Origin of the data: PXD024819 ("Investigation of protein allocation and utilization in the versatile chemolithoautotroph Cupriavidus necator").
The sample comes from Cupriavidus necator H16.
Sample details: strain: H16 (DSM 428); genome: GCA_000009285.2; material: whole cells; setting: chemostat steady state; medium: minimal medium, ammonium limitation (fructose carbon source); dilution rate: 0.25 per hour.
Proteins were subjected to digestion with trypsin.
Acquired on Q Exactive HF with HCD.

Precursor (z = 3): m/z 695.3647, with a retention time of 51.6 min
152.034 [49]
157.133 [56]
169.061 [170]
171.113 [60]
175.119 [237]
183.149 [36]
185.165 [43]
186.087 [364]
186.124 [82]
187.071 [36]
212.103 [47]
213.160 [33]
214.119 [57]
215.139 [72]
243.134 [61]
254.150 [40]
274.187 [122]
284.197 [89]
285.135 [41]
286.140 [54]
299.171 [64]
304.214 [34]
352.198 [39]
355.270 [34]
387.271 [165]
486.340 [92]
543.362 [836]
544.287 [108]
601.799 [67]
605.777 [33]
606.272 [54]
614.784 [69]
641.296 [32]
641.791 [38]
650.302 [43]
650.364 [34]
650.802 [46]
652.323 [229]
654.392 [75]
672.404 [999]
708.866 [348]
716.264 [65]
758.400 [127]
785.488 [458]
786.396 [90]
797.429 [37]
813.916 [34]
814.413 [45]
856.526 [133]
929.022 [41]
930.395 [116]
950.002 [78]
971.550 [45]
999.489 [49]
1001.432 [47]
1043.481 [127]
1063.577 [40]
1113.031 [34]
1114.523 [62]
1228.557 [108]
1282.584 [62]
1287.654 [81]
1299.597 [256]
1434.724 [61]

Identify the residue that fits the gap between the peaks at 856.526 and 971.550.
Delta = 115.024; match: aspartate (D) (residue mass 115.027).

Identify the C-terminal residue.
The residue is arginine (R).

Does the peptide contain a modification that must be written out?
No, none.

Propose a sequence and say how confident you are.
GQLTIHFSDNDALEGVLVR 0.99

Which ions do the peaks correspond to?
169.06 b2-NH3+ | 175.12 y1+ | 185.17 int VL-CO | 186.09 b2+ | 187.07 int DA | 213.16 int VL | 215.14 int LT | 243.13 int LE | 274.19 y2+ | 285.14 int HF | 286.14 int EGV | 299.17 b3+ | 352.20 int TIH | 387.27 y3+ | 486.34 y4+ | 543.36 y5+ | 605.78 b11-H2O++ | 606.27 b11-NH3++ | 614.78 b11++ | 641.30 b12-H2O++ | 641.79 b12-NH3++ | 650.30 b12++ | 650.36 b6+ | 650.80 b12++ isotope | 654.39 y6-H2O+ | 672.40 y6+ | 708.87 y13-H2O++ | 785.49 y7+ | 786.40 y14++ | 797.43 b7+ | 856.53 y8+ | 950.00 y17++ | 971.55 y9+ | 999.49 b9+ | 1228.56 b11+ | 1287.65 y12+ | 1299.60 b12+ | 1434.72 y13+